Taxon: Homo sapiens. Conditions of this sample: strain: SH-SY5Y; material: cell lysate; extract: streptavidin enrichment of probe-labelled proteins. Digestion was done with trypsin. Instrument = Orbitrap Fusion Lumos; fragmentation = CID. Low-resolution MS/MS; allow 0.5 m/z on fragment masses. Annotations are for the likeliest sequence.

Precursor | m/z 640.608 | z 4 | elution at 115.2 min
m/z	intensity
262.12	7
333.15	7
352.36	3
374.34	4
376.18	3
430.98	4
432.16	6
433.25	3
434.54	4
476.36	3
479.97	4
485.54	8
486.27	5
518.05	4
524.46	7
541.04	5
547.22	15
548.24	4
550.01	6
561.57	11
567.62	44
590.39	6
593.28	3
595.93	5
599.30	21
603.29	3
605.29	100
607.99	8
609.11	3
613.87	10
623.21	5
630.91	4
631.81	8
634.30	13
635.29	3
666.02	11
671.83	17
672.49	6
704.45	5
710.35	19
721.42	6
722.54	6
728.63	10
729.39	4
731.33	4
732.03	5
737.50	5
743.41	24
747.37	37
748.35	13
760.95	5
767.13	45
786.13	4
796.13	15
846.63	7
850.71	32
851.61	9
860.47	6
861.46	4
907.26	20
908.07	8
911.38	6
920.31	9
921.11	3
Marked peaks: 262.12 y2, 333.15 y3, 432.16 y4, 547.22 y5, 634.30 y6, 747.37 y7, 860.47 y8, 731.33 y11(2+), 796.13 y12(2+), 920.31 y14(2+), 613.87 y14(3+), 721.42 b4, 485.54 b6(2+), 728.63 b8(2+), 850.71 b10(2+), 567.62 b10(3+), 907.26 b11(2+), 605.29 b11(3+), 671.83 b13(3+), 710.35 b14(3+), 743.41 b15(3+), 767.13 b16(3+), 433.25 y4+i, 548.24 y5+i, 635.29 y6+i, 748.35 y7+i, 861.46 y8+i
Candidates:
* K(tmt)YSIFTEK(tmt)DEILSDVASR: 65%
* (tmt)-KYSIFTEK(tmt)DEILSDVASR: 30%
The site of the modification is ambiguous.
Source protein: Cysteine protease ATG4B (ATG4B, Q9Y4P1) | Protein's organism: Homo sapiens | Observed mass: 2558.403 Da